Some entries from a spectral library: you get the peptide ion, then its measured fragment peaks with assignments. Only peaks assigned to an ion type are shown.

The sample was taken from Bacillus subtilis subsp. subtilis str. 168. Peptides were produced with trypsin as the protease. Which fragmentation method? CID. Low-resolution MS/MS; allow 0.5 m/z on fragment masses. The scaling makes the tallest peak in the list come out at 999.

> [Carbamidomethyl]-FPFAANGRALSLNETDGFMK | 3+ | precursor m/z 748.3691
1142.6	34 "y10 13C"
1141.6	81 "y10"
1054.7	29 "y9"
1020.3	702 "y19^2"
971.8	999 "y18^2"
941.5	194 "y8"
910.2	29 "b17^2"
898.2	463 "y17^2"
862.7	291 "y16^2"
827.2	140 "y15^2"
705.6	237 "b6"
699.5	33 "y6 13C"
698.4	65 "y6"
680.6	534 "y19^3"
482.4	91 "y4"
449.3	31 "b3"
302.1	35 "b2"
274.1	28 "a2"
ID confidence: probable

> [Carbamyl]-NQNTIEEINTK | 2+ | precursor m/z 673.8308
1200.7	51 "b10"
985.4	116 "b8"
947.6	34 "y8"
872.5	39 "b7"
846.5	82 "y7"
829.5	35 "y7-NH3"
743.5	46 "b6"
733.4	164 "y6"
664.9	999 "precursor-H2O^2"
604.3	65 "y5"
501.3	67 "b4"
475.4	33 "y4"
400.3	51 "b3"
362.2	60 "y3"
344.2	36 "y3-H2O"
ID confidence: probable